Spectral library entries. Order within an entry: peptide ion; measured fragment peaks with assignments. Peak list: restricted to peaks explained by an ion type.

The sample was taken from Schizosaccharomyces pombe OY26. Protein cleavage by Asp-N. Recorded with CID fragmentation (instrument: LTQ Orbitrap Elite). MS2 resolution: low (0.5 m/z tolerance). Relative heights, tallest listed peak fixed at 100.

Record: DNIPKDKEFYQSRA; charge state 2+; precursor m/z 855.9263
624.28,5 [y5]|625.25,2 [y5 M+1]|683.35,4 [b6]|
685.12,100 [y11++]|741.30,6 [y12++]|771.30,11 [y6]|
772.38,6 [y6 M+1]|798.76,26 [y13++]|900.32,12 [y7]|
901.33,5 [y7 M+1]|1028.46,17 [y8]|1029.49,8 [y8 M+1]|
1143.46,14 [y9]|1144.46,8 [y9 M+1]|1271.64,2 [y10]|
1368.62,17 [y11]|1369.60,11 [y11 M+1]
ID confidence: 99%

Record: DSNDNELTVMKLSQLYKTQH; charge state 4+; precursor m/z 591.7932
492.95,10 [y12+++]|559.40,10 [y9++]|645.29,30 [y16+++]|
683.77,51 [y17+++]|721.70,100 [y18+++]|738.55,7 [y12++]|
789.35,18 [y6]
ID confidence: 99%

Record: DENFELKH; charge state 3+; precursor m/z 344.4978
155.98,9 [y1]|199.08,21 [y3++]|217.04,21 [a2]|
227.06,6 [b2-H2O]|245.03,15 [b2]|394.29,100 [y6++]|
397.32,4 [y3]|449.79,14 [y7-H2O++]|459.00,10 [y7++]|
526.36,4 [y4]
ID confidence: 99%

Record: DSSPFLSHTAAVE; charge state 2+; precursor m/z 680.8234
247.08,16 [y2]|536.27,49 [y10++]|557.76,43 [b11++]|
570.78,18 [y11-H2O++]|579.92,34 [y11++]|607.23,100 [b12++]|
627.31,16 [y6]|714.24,35 [y7]|827.38,20 [y8]|
1043.40,21 [b10]|1071.42,20 [y10]|1114.49,96 [b11]|
1115.67,22 [b11 M+1]|1213.58,35 [b12]
ID confidence: 99%

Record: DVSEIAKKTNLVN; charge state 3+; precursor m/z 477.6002
187.04,11 [a2]|600.50,11 [b11++]|609.05,100 [y11++]|
615.28,2 [b6]|641.20,8 [b12-H2O++]|650.08,35 [b12++]
ID confidence: 99%